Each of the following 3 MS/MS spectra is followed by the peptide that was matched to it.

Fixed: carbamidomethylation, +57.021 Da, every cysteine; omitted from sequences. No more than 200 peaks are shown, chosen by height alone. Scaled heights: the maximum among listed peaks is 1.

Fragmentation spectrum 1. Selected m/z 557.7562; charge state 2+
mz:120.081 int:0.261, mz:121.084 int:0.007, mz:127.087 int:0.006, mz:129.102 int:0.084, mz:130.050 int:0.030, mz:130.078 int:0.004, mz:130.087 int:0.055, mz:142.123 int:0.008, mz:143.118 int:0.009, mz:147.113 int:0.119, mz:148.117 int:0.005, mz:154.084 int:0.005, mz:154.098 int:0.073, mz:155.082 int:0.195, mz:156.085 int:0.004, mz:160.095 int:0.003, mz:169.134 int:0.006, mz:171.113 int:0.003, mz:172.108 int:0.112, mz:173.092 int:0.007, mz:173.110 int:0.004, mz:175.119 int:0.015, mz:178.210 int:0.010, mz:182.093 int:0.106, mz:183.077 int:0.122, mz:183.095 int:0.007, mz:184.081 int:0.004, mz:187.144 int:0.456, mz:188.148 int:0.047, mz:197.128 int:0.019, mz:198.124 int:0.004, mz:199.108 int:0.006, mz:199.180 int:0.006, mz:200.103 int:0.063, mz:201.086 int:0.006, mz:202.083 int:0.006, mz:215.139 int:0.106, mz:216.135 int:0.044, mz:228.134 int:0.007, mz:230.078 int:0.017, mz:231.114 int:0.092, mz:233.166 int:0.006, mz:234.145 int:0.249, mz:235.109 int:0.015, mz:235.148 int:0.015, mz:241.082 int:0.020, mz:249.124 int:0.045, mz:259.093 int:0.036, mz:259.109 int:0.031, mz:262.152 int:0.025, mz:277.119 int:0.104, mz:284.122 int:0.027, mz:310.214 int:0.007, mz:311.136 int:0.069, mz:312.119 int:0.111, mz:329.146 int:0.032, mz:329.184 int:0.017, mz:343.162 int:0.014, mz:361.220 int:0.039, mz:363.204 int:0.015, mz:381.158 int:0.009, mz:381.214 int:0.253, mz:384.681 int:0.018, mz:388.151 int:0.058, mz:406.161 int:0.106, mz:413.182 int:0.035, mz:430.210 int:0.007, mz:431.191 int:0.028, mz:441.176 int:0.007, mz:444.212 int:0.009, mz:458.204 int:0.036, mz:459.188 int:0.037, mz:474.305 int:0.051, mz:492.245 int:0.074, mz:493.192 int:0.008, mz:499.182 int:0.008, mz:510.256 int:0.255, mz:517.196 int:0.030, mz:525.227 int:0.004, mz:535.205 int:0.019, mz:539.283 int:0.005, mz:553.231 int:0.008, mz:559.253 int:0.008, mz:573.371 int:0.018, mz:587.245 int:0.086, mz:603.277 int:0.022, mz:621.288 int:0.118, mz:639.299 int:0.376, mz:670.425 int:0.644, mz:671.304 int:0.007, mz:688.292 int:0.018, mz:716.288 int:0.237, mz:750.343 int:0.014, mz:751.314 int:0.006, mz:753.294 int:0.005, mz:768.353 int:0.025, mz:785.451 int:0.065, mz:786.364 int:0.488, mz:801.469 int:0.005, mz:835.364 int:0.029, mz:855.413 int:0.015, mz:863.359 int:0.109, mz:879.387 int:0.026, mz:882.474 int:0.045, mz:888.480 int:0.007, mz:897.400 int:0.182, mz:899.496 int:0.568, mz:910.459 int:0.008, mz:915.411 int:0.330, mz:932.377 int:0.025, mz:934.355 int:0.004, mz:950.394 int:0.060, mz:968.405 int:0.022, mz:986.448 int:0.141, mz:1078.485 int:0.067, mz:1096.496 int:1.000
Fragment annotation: 147.113 y1 +K, 234.145 y2 +S, 381.214 y3 +F, 510.256 y4 +E, 639.299 y5 +E, 786.364 y6 +F, 915.411 y7 +E, 458.204 y7++, 986.448 y8 +A, 200.103 b2 +QA, 329.146 b3 +E, 968.405 b8, 129.102 y1-H2O, 130.087 y1-NH3, 216.135 y2-H2O, 363.204 y3-H2O, 492.245 y4-H2O, 621.288 y5-H2O, 768.353 y6-H2O, 384.681 y6-H2O++, 897.400 y7-H2O, 182.093 b2-H2O, 183.077 b2-NH3, 311.136 b3-H2O, 312.119 b3-NH3, 459.188 b4-NH3, 587.245 b5-H2O, 716.288 b6-H2O, 863.359 b7-H2O, 950.394 b8-H2O, 172.108 a2, 173.092 internal AE-CO, 201.086 internal AE, 235.109 internal FS, 241.082 internal EE-H2O, 249.124 internal EF-CO, 259.093 internal EE, 259.109 internal EF-H2O, 277.119 internal EF, 388.151 internal EFE-H2O, 406.161 internal EFE, 493.192 internal EEFS, 535.205 internal EFEE, 553.231 internal FEEF, 120.081 F immonium, 121.084 F immonium M+1, 148.117 y1 M+1, 173.110 a2 M+1, 183.095 b2-H2O M+1, 184.081 b2-NH3 M+1, 235.148 y2 M+1
Ranked matches:
* QAEFEEFSK: 0.99
Mass error: -0.0 ppm
Bond coverage: 8 of 8

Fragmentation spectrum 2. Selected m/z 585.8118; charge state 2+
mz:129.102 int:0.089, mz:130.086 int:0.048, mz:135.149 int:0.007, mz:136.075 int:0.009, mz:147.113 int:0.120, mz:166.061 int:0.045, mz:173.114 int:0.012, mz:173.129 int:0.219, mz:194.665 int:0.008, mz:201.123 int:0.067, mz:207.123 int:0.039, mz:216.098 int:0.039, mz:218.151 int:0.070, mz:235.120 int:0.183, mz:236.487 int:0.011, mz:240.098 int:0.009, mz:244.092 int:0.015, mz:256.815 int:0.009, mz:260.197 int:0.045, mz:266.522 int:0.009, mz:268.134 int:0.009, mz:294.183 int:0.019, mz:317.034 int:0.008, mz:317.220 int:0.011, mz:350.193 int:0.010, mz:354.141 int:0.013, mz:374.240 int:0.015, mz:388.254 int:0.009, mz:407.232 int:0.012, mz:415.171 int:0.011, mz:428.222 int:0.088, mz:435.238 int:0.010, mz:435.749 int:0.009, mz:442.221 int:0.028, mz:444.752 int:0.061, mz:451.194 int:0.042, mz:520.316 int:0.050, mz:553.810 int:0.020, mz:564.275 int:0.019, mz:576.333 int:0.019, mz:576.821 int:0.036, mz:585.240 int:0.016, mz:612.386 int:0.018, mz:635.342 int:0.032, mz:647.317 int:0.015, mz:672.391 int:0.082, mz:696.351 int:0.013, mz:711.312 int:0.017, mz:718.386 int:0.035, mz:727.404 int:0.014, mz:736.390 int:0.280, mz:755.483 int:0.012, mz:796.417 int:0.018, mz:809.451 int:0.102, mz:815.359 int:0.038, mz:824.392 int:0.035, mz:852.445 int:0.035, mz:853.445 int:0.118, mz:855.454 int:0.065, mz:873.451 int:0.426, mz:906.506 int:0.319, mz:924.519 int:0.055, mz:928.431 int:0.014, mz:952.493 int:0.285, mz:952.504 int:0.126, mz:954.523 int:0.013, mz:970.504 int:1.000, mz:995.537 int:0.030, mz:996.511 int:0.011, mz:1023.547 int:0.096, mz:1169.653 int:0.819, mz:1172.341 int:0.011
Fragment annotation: 147.113 y1 +K, 260.197 y2 +L, 407.232 y3 +M[Oxidation], 520.316 y4 +L, 635.342 y5 +D, 736.390 y6 +T, 873.451 y7 +H, 970.504 y8 +P, 201.123 b2 +SL, 435.238 b4 +PH, 129.102 y1-H2O, 130.086 y1-NH3, 672.391 y6-CH4SO, 718.386 y6-H2O, 809.451 y7-CH4SO, 428.222 y7-H2O++, 906.506 y8-CH4SO, 952.493 y8-H2O, 173.129 a2, 553.810 prec-CH4SO++, 207.123 internal PH-CO, 235.120 internal PH, 354.141 internal HTD, 451.194 internal PHTD, 564.275 internal PHTDL, 711.312 internal PHTDLM[Oxidation]
Ranked matches:
* SLPHTDLM[Oxidation]LK: 0.99
Mass error: -2.0 ppm
Bond coverage: 8 of 9

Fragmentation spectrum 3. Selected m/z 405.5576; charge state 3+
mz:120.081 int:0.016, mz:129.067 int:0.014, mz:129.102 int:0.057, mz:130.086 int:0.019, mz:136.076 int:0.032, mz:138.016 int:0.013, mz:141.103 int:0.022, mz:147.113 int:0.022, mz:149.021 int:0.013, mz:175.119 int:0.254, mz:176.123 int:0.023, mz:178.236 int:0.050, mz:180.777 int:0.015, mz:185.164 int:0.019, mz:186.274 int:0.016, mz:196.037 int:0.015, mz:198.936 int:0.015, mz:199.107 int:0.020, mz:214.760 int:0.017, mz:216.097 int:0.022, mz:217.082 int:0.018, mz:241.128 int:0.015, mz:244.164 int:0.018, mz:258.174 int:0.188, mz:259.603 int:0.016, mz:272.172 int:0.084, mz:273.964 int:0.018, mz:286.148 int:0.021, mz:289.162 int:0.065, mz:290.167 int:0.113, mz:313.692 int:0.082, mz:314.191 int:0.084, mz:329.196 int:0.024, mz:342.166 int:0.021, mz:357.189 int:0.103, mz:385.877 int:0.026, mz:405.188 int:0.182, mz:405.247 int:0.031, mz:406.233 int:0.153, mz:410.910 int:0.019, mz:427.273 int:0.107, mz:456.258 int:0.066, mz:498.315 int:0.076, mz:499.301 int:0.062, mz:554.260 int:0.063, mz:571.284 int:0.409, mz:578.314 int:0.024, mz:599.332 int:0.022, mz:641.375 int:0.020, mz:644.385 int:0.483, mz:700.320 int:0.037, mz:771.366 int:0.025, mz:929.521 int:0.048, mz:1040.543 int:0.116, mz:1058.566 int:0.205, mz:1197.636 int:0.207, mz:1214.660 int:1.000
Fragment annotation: 175.119 y1 +R, 258.174 y4++ +ALR, 644.385 y5 +E, 929.521 y8 +AVD, 1058.566 y9 +E, 286.148 b2 +RE, 357.189 b3 +A, 456.258 b4 +V, 571.284 b5 +D, 700.320 b6 +E, 771.366 b7 +A, 1040.543 b9 +LR, 314.191 y2-NH3, 427.273 y3-NH3, 498.315 y4-NH3, 313.692 y5-H2O++, 554.260 b5-NH3, 329.196 a3, 1214.660 prec, 176.123 y1 M+1
Ranked matches:
* REAVDEALRR: 0.99
Mass error: -1.4 ppm
Bond coverage: 8 of 9

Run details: The study covers Spodoptera frugiperda and Trichoplusia ni. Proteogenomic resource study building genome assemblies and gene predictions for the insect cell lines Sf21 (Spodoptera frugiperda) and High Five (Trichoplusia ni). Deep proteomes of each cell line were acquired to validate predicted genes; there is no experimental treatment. Protease used: trypsin. Note that fragments of known charge are reported as if singly charged.